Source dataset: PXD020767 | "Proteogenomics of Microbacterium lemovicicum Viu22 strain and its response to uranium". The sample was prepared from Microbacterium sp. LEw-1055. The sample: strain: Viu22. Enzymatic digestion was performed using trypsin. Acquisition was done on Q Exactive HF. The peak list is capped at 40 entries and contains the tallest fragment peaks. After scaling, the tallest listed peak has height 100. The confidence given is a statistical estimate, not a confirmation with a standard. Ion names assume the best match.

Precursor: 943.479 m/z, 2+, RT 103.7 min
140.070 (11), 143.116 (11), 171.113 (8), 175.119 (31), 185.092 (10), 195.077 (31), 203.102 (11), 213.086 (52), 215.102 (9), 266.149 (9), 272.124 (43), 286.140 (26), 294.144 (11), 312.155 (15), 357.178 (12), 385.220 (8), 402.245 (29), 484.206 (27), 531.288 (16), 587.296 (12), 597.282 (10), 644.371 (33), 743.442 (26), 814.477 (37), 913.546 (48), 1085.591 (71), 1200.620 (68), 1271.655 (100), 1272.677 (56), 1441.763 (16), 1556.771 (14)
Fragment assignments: 175.12 (y1+ +R) | 402.25 (y3+ +NL) | 531.29 (y4+ +E) | 644.37 (y5+ +L) | 743.44 (y6+ +V) | 814.48 (y7+ +A) | 913.55 (y8+ +V) | 1085.59 (y10+ +GD) | 1200.62 (y11+ +D) | 1271.66 (y12+ +A) | 1441.76 (y14+ +GL) | 385.22 (y3-NH3+) | 213.09 (b2-H2O+) | 312.16 (b3-H2O+) | 484.21 (b5-H2O+) | 597.28 (b6-H2O+) | 203.10 (a2+) | 143.12 (GL-CO internal) | 171.11 (GL internal) | 215.10 (VD internal) | 272.12 (VDG internal) | 286.14 (DGL internal) | 357.18 (LEN internal)
Likeliest peptide: ETVDGLADGDVAVLENLR (confidence 99%)
Chemical formula: C79H132N22O31 | Explained intensity: 82% | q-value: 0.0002 | Neutral mass: 1884.943 Da | Residues the ladder does not order: E1-D4, G5-L6, G9-D10, N16-L17